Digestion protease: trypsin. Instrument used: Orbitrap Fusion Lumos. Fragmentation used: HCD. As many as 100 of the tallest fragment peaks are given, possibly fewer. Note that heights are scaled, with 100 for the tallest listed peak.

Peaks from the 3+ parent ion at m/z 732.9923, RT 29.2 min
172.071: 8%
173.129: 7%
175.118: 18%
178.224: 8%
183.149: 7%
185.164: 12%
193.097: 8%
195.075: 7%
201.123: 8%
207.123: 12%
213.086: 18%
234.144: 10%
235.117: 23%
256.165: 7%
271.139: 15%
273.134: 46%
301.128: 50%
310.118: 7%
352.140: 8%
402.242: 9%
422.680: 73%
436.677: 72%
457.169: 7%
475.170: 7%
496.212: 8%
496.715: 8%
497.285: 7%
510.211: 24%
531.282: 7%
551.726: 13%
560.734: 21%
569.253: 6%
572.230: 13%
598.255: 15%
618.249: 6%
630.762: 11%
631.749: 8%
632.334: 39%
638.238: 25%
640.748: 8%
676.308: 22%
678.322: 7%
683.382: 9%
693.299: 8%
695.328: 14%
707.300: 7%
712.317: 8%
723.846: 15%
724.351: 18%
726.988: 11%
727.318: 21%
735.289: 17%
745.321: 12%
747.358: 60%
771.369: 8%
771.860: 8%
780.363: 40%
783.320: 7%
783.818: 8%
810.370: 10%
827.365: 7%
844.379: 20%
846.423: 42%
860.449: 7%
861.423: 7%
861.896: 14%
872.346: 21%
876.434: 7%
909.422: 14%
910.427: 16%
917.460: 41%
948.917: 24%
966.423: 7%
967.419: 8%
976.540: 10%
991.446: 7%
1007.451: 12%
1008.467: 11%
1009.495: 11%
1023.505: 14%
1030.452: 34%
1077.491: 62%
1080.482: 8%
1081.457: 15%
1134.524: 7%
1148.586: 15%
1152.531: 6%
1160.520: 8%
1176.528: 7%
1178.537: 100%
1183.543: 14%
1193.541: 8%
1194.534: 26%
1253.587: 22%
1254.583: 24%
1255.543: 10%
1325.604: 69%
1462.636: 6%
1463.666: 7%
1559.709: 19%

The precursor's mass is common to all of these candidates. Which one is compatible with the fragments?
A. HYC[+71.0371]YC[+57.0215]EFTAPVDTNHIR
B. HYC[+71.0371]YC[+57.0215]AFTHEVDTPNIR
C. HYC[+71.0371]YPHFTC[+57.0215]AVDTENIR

It is C, HYC[+71.0371]YPHFTC[+57.0215]AVDTENIR. Compare the matched b and y ions: 9 for A, 10 for B and 25 for C.

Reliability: 0.90
Labelled peaks:
175.118	y1
207.123	int PH-CO
235.117	int PH
273.134	a2
301.128	b2
402.242	y3
436.677	b6²⁺
457.169	b3-H2O
475.170	b3
510.211	b7²⁺
531.282	y4
551.726	b8-H2O²⁺
560.734	b8²⁺
631.749	b9-H2O²⁺
632.334	y5
638.238	b4
640.748	b9²⁺
726.988	parent-H2O³⁺
727.318	parent-NH3³⁺
735.289	b5
747.358	y6
780.363	y13²⁺
783.320	b12²⁺
783.818	b12²⁺ isotope
846.423	y7
861.896	y14²⁺
872.346	b6
917.460	y8
948.917	y15²⁺
1030.452	y16²⁺
1077.491	y9
1160.520	y10-H2O
1178.537	y10
1325.604	y11
1559.709	y13